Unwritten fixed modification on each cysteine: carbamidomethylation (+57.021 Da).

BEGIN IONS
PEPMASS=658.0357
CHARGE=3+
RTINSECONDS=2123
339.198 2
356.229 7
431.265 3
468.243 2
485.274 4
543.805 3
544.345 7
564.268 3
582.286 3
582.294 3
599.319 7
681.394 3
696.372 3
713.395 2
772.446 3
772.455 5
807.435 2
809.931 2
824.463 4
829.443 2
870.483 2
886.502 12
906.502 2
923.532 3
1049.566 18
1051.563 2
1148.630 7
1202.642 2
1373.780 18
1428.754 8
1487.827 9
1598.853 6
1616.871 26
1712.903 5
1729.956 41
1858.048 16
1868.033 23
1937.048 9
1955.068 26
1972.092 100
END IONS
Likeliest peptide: NKIENPKVYNLDINGLK, 0.99
PTMs: none
Error: +3.2 ppm
Share of listed intensity explained: 79%
Bonds covered: 13 of 16
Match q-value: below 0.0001
Neutral mass: 1971.085 Da
What each peak is: 1972.092 [precursor], 1729.956 [y15], 1616.871 [y14], 1049.566 [y9], 1373.780 [y12], 1858.048 [y16], 886.502 [y8], 1487.827 [y13], 1428.754 [b12], 599.319 [b5], 356.229 [b3], 1148.630 [y10], 544.345 [y5], 1598.853 [y14-H2O], 772.455 [y7], 1712.903 [b15], 824.463 [b7], 485.274 [b4], 923.532 [b8], 431.265 [y4], 582.286 [b5-NH3], 543.805 [b9^2], 696.372 [b6], 807.435 [b7-NH3], 906.502 [b8-NH3], 468.243 [b4-NH3]

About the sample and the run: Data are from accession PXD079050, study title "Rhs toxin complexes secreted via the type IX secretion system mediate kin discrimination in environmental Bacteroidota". Source species: Chryseobacterium nematophagum. Sample conditions: material: culture supernatant (secreted proteins); genotype: wild type; time: overnight culture; extract: TCA precipitation. Digestion enzyme: trypsin. Instrument for these spectra: timsTOF HT.